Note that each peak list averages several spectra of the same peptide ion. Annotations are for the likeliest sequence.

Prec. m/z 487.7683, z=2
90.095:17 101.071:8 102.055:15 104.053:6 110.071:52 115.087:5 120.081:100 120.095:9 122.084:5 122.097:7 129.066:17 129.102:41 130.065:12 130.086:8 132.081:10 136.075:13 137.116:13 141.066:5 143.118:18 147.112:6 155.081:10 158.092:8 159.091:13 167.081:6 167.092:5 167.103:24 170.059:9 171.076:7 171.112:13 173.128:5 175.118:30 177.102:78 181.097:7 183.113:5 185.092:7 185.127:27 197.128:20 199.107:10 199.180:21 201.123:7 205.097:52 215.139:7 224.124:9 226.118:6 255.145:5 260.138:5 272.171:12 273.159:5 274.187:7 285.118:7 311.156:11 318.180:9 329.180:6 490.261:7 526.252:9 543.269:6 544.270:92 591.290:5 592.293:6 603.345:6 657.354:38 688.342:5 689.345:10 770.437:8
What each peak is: y1 +R(+10.01) = 185.127; y3 +SG = 329.180; y6 +GGT = 544.270; y7 +I = 657.354; y8 +L = 770.437; b2 +GF = 205.097; b3 +L = 318.180; a2 = 177.102; internal-IG-CO = 143.118; internal-IG = 171.112; imm F = 120.081
Assignment: GFLIGGTSGR(+10.01)
Est. probability: 0.99
Alternatives: none
Monoisotopic mass: 973.5220 Da; Matched intensity: 43%; Bonds covered: 5 of 9; From protein: Pyruvate dehydrogenase E1 component (aceE, P0AFG8); Residues: 622-631; Protein's organism: Escherichia coli; Stretches of unproven order: G1-F2, G5-T7, S8-G9

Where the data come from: In terms of species, the sample is from Escherichia coli. Frag. method: HCD.